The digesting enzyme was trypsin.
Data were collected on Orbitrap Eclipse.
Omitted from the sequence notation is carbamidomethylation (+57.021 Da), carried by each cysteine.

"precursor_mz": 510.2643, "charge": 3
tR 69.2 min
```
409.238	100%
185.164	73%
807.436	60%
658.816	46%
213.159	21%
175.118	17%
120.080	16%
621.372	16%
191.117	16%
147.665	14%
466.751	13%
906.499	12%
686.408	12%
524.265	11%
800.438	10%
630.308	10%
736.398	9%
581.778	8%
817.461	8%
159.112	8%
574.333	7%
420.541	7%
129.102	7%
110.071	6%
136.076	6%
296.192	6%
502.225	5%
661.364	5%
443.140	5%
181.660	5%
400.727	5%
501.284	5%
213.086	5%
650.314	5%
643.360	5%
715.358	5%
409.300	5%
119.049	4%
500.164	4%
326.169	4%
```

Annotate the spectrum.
[(409.238, "y6++"), (185.164, "a2"), (658.816, "y11++"), (213.159, "b2"), (175.118, "y1"), (120.080, "immonium F"), (466.751, "y7++"), (524.265, "y8++"), (800.438, "y6-NH3"), (630.308, "y10++"), (581.778, "y9++"), (817.461, "y6"), (420.541, "y10+++"), (296.192, "y4++"), (443.140, "internal-PDDD"), (400.727, "y6-NH3++"), (213.086, "internal-PD"), (643.360, "internal-PEFLR"), (715.358, "y12++")]

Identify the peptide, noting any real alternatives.
VIGPDDDPEFLRR
ID confidence: very strong, 99%